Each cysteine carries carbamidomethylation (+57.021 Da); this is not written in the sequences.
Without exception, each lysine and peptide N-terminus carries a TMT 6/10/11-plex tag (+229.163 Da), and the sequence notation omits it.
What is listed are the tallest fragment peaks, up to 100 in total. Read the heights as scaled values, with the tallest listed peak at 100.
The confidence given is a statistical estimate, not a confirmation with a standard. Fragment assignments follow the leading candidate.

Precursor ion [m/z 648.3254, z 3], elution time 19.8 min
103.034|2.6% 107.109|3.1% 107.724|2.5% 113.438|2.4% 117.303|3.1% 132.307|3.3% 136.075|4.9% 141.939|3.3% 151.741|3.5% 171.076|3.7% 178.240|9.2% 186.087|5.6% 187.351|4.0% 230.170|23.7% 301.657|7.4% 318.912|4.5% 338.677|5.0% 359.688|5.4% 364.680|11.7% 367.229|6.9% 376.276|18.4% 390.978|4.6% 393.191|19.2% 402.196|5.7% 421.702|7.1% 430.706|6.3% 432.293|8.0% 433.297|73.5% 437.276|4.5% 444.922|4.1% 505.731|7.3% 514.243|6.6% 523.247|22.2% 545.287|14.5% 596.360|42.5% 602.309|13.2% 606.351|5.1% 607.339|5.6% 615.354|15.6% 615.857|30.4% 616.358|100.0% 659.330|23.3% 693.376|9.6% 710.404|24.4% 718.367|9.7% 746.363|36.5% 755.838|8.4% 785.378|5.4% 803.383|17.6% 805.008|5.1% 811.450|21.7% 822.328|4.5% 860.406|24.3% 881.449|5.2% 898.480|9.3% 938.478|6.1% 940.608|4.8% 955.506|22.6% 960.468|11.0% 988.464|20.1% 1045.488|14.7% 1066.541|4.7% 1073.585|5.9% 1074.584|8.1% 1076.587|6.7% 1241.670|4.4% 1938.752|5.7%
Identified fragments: [(136.08, "immonium Y"), (186.09, "internal-GQ"), (230.17, "cleaved tag"), (376.28, "y1"), (433.30, "y2"), (545.29, "b5"), (596.36, "y3"), (602.31, "b6"), (659.33, "b7"), (693.38, "y4-NH3"), (710.40, "y4"), (718.37, "a8"), (746.36, "b8"), (785.38, "y16++"), (803.38, "b9"), (811.45, "y5"), (860.41, "b10"), (881.45, "y6-NH3"), (898.48, "y6"), (938.48, "y7-NH3"), (955.51, "y7"), (960.47, "a11"), (988.46, "b11"), (1045.49, "b12"), (1066.54, "y8-NH3")]
Possible identities:
1) GSGGGGGSGGQGSTNYGK, probability 0.99
Mods: only the fixed ones; Matched intensity: 54%; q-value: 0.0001; Species: Felis catus; Order not shown by the fragments: G1-S2

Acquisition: The sample analysed here came from Felis catus. Digestion enzyme: trypsin. Mass spectrometer: Orbitrap Fusion Lumos.